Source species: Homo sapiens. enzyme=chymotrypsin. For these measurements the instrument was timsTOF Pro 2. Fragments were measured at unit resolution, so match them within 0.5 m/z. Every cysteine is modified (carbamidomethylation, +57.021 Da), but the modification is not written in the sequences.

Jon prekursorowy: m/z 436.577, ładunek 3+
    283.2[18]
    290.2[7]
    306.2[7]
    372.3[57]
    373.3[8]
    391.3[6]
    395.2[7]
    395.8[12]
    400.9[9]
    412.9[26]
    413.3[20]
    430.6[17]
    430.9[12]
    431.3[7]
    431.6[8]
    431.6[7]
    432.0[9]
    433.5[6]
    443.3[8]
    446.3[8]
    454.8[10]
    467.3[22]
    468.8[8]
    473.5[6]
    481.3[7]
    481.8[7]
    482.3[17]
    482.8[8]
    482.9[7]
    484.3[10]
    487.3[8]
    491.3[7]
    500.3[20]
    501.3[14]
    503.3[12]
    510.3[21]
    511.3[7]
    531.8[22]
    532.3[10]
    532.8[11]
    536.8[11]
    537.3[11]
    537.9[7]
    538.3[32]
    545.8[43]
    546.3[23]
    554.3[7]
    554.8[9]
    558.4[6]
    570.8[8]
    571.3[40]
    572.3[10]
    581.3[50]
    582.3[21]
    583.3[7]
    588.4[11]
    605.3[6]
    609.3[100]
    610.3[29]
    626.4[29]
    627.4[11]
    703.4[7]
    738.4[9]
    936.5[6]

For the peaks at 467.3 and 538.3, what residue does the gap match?
The gap amounts to 71.0; the matching residue is alanine (A) at residue mass 71.0.

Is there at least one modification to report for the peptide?
Yes. Present: cyclisation to pyroglutamate on the N-terminus.

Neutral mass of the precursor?
1306.709 Da, calculated as (m/z − 1.00728) × 3.

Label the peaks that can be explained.
| m/z | ion |
|---|---|
| 372.3 | y4 |
| 443.3 | y5 |
| 500.3 | y6 |
| 571.3 | y7 |
| 467.3 | b4 |
| 538.3 | b5 |
| 609.3 | b6 |
| 936.5 | b10 |
| 468.8 | b10(2+) |
| 545.8 | b12(2+) |
| 482.3 | y6-H2O |
| 554.3 | y7-NH3 |
| 395.8 | b8-H2O(2+) |
| 536.8 | b12-H2O(2+) |
| 510.3 | a5 |
| 581.3 | a6 |
| 430.6 | parent-H2O(3+) |
| 373.3 | y4+i |
| 572.3 | y7+i |
| 610.3 | b6+i |

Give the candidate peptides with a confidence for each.
[Gln->pyro-Glu]-QRAQAAKAGAPGKA
Reliability: 0.99

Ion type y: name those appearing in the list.
y4, y5, y6 and y7.

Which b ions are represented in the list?
b4, b5, b6, b10 and b12.